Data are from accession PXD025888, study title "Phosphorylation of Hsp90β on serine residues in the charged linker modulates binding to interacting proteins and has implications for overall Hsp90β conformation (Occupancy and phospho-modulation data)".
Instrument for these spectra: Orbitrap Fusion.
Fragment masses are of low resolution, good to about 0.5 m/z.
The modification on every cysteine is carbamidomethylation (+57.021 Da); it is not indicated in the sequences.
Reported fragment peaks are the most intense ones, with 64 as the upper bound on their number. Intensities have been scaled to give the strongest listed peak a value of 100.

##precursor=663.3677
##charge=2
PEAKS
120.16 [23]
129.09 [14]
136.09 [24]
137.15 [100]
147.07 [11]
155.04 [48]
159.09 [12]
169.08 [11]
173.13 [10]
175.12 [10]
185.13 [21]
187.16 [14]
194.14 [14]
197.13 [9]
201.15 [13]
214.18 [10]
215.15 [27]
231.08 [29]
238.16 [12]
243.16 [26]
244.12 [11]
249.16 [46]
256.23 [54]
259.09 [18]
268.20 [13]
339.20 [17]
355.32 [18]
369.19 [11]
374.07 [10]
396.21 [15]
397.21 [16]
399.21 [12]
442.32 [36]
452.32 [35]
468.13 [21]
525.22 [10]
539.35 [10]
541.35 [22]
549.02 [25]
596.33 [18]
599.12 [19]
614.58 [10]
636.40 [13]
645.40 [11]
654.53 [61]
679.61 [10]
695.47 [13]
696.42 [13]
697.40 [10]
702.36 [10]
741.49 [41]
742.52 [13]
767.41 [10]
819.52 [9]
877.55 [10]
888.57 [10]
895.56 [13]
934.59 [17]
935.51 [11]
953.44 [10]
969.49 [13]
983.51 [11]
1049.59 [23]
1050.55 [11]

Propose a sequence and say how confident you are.
EFDGK(+8.01)SLVSVTK(+8.01)
Estimated confidence: 99%

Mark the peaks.
ion	m/z
y1-H2O	137.15
y2	256.23
y1	155.04
a2	249.16
y7	741.49
y4	442.32
y10	1049.59
F immonium	120.16
y5	541.35
y11^2+	599.12
b2-H2O	259.09
y3	355.32
y9	934.59
y7 isotope	742.52
y6-H2O	636.40
y2-H2O	238.16
y9 isotope	935.51
y10 isotope	1050.55
y8	877.55
b9-H2O	953.44
b3-H2O	374.07
b7-H2O	767.41